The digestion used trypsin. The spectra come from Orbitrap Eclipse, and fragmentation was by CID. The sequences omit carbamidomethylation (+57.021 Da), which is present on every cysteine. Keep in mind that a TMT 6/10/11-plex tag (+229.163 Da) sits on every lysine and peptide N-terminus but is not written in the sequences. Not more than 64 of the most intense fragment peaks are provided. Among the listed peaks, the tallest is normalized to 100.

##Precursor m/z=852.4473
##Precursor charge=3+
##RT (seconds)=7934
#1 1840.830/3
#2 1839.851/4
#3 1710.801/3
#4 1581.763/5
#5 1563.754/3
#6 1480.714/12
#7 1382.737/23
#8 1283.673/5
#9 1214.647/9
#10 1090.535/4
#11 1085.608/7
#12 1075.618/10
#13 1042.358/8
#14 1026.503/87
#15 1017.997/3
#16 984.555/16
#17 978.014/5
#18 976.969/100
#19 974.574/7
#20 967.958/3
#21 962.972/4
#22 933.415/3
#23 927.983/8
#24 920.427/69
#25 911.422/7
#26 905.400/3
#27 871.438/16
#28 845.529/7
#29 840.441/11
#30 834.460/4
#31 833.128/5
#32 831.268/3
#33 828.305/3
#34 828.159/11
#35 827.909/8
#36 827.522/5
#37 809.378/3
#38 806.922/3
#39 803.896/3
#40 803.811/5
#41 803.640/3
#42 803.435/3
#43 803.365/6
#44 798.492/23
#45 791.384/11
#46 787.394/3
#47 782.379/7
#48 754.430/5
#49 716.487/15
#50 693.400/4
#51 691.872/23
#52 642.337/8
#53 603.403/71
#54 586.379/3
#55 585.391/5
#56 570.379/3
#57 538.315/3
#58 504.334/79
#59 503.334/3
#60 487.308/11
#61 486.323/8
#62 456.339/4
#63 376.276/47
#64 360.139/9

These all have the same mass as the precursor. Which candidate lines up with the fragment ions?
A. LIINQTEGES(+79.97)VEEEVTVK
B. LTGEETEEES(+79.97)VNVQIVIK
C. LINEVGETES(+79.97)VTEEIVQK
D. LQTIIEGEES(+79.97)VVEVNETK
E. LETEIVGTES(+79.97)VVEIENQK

Option C.

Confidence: 0.99
Fragment assignments: 376.276 [y1+]; 504.334 [y2+]; 603.403 [y3+]; 716.487 [y4+]; 845.529 [y5+]; 974.574 [y6+]; 1075.618 [y7+]; 538.315 [y7++]; 456.339 [b2+]; 570.379 [b3+]; 798.492 [b5+]; 984.555 [b7+]; 1085.608 [b8+]; 1214.647 [b9+]; 1480.714 [b11+]; 1581.763 [b12+]; 1710.801 [b13+]; 1839.851 [b14+]; 486.323 [y2-H2O+]; 487.308 [y2-NH3+]; 585.391 [y3-H2O+]; 586.379 [y3-NH3+]; 827.522 [y5-H2O+]; 1283.673 [b10-H3PO4+]; 1382.737 [b11-H3PO4+]; 1563.754 [b12-H2O+]; 360.139 [internal-ETE]